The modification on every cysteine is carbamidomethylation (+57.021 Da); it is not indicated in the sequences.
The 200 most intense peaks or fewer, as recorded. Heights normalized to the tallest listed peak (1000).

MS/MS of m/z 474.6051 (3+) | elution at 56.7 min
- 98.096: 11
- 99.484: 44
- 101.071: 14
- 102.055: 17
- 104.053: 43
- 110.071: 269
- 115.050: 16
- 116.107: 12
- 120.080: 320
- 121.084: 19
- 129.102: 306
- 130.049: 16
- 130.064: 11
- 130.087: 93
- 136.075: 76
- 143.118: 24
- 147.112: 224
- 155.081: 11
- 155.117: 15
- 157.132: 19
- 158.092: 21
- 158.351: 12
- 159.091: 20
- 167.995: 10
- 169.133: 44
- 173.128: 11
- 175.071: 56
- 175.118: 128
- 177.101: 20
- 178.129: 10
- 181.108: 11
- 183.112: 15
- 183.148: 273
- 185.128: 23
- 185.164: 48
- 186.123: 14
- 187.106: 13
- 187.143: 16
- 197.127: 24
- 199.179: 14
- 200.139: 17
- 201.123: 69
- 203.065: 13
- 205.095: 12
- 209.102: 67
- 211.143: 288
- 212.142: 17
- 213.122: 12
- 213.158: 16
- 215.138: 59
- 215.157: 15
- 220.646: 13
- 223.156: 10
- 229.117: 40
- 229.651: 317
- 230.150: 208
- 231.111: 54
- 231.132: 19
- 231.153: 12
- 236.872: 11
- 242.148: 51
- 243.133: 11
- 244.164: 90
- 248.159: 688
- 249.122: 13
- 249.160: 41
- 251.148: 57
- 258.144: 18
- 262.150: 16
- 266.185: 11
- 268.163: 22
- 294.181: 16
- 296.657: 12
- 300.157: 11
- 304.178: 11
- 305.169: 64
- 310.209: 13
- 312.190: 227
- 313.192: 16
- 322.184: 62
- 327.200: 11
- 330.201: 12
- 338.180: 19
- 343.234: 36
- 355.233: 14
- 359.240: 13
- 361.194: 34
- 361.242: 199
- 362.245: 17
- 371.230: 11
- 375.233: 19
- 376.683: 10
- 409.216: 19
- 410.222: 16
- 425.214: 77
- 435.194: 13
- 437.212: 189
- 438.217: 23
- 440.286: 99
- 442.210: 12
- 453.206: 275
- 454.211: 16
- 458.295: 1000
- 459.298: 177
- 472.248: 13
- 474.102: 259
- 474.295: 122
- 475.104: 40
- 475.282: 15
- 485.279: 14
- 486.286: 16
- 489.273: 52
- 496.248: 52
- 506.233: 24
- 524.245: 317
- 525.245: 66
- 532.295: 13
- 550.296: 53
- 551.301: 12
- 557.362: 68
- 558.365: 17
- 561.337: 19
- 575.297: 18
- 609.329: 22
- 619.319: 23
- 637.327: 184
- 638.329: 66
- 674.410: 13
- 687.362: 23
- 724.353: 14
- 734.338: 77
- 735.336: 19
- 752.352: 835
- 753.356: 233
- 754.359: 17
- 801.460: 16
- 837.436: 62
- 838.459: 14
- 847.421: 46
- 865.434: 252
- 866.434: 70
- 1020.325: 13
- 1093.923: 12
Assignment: DSLHALDLVPLTK (prob. 0.99)
Modifications: none | Mass error: +0.6 ppm | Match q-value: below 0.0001 | Species: Phaeodactylum tricornutum | Precursor neutral mass: 1420.793 Da
Ion assignments: 458.30 y4, 752.35 b7, 248.16 y2, 524.25 b5, 229.65 y4²⁺, 129.10 y1-H2O, 211.14 int(PL), 453.21 b4, 183.15 int(PL-CO), 110.07 imm H, 865.43 b8, 753.36 b7 13C, 312.19 int(PLT), 147.11 y1, 230.15 y2-H2O, 361.24 y3, 437.21 int(HALD), 637.33 b6, 459.30 y4 13C, 440.29 y4-H2O, 130.09 y1-NH3, 425.21 a4, 734.34 b7-H2O, 866.43 b8 13C, 201.12 int(SL), 557.36 y5, 209.10 int(HA), 525.25 b5 13C, 638.33 b6 13C, 322.18 int(LHA), 215.14 int(LT), 251.15 int(LH), 175.07 a2, 496.25 a5, 185.16 int(LV-CO), 847.42 b8-H2O, 169.13 int(VP-CO), 249.16 y2 13C, 229.12 int(LD), 343.23 y3-H2O, 197.13 int(VP), 506.23 b5-H2O, 438.22 int(HALD) 13C, 185.13 int(AL), 619.32 b6-H2O, 609.33 a6, 409.22 int(SLHA), 735.34 b7-H2O 13C, 231.13 y2-NH3, 338.18 int(SLH), 157.13 int(AL-CO), 558.37 y5 13C, 362.25 y3 13C, 754.36 b7 13C2, 313.19 int(PLT) 13C, 454.21 b4 13C, 187.14 int(LT-CO), 294.18 int(PLT-H2O), 213.16 int(LV), 183.11 int(SL-H2O), 203.07 b2, 435.19 b4-H2O, 220.65 y4-H2O²⁺, 310.21 int(LVP), 231.15 y2-H2O 13C, 173.13 int(SL-CO), 181.11 int(HA-CO), 376.68 b7²⁺, 223.16 int(LH-CO)

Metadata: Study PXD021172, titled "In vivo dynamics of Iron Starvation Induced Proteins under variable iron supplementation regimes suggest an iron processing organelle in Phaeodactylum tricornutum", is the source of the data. The sample was prepared from Phaeodactylum tricornutum. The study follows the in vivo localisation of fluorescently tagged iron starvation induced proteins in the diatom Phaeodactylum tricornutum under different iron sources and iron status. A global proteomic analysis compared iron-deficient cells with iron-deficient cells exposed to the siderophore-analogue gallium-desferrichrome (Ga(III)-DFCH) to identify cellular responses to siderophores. Conditions of this sample: material: cells. The digest was prepared with trypsin. Spectra were acquired on Q Exactive Plus.